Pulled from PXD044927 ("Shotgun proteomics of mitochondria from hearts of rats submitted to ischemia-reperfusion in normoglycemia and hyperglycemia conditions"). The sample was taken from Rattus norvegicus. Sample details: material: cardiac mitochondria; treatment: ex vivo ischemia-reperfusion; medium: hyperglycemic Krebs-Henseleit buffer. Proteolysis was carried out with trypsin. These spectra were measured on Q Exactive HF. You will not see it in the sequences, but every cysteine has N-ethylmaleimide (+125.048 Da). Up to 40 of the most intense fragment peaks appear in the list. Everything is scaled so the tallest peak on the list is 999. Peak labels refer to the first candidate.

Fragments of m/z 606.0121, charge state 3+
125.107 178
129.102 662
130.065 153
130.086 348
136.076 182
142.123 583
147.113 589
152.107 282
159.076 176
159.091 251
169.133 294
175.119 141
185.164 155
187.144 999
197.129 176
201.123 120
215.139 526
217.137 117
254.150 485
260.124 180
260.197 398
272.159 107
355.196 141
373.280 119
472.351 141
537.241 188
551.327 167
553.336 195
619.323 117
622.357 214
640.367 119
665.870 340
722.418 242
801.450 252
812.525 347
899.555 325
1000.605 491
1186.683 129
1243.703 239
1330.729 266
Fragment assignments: [(129.102, "y1-18"), (130.086, "y1-17"), (147.113, "y1"), (159.076, "internal TG"), (159.091, "Imm-W"), (187.144, "y3^2+"), (197.129, "b2-18"), (201.123, "internal LS"), (215.139, "b2"), (254.150, "b3-18"), (260.124, "internal TGT"), (260.197, "y2"), (272.159, "b3"), (355.196, "b4-18"), (373.280, "y3"), (472.351, "y4"), (553.336, "internal PKDVI"), (622.357, "y11^2+"), (665.870, "y12^2+"), (722.418, "y13^2+"), (801.450, "y15^2+"), (812.525, "y7"), (899.555, "y8"), (1000.605, "y9"), (1186.683, "y10"), (1243.703, "y11"), (1330.729, "y12")]
Candidates, best first:
* LTGTLSGWTSPKDVILK 99%
Mods: none; Intensity explained: 76%; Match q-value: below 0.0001; Organism: Rattus norvegicus